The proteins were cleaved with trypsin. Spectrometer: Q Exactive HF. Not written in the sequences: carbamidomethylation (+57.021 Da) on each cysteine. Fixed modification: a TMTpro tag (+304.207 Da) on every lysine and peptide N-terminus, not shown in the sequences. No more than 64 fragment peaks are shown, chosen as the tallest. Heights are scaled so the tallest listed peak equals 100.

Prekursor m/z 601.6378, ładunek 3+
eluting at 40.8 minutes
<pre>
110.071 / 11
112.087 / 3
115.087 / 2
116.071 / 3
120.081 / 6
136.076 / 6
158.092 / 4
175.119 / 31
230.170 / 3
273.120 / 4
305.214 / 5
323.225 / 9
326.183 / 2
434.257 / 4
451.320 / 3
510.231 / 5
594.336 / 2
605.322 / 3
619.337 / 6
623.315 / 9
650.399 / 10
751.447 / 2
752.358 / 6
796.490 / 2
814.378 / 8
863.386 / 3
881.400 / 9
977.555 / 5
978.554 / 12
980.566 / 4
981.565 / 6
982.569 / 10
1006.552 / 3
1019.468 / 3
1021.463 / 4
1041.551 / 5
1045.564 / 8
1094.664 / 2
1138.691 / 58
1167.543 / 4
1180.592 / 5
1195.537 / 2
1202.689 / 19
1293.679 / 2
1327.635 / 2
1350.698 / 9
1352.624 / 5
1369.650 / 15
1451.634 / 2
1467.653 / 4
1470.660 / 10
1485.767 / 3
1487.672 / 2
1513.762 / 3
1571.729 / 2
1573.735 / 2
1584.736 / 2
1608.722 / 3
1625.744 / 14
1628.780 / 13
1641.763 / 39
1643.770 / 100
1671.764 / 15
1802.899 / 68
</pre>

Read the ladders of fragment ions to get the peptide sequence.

The precursor m/z of 601.6378 at charge 3+ translates to a neutral mass of 1801.892 Da.

y ladder (C-terminus first), start = water + proton (19.018):
y1 175.119: +156.101 = R
y 510.231: +335.112 = an unread stretch
y 623.315: +113.084 = L/I
y 752.358: +129.043 = E
y 881.400: +129.042 = E
y 1369.650: +488.250 = an unread stretch
Step from the last y ion to MH+: 433.25 = E with the terminal +304.21

b-ion ladder, read starting at the N-terminus, from a single proton (1.007):
b1 434.257: +433.250 = E with the terminal +304.21
b3 619.337: +185.080 = possibly A + N, or G + Q (order not shown)
b 1180.592: +561.255 = an unread stretch
b 1293.679: +113.087 = L/I
b 1350.698: +57.019 = G
b 1513.762: +163.064 = Y
b 1628.780: +115.018 = D
Taking water and the last b ion from MH+ leaves 156.11 = R

Given the precursor mass, the b ion at 619.337 and the y ion at 881.400 break bonds that are 303.17 apart: possibly F + R (order not shown)

Reading, N- to C-terminus: E<185.080><303.17>EELGYDR (unresolved stretches are given as masses). Mass does not tell L from I, so L stands for either.

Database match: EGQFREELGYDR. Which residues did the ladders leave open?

185.080 Da is GQ, whose residues add up to 185.080.
303.17 Da is FR, whose residues add up to 303.170.
Calculated mass 1801.892 Da; observed 1801.892 Da.

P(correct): 99%
Peaks accounted for: imm. R-17 (112.09); imm. F (120.08); imm. Y (136.08); y1-17 (158.09); y1 (175.12); y2-17 (273.12); whole tag (305.21); b1 (434.26); y4 (510.23); b3 (619.34); y5 (623.32); y6 (752.36); y7-18 (863.39); y7 (881.40); y9-17 (1167.54); b7 (1180.59); b8 (1293.68); b9 (1350.70); y11-17 (1352.62); y11 (1369.65); a10 (1485.77); b10 (1513.76); b11 (1628.78); precursor (1802.90)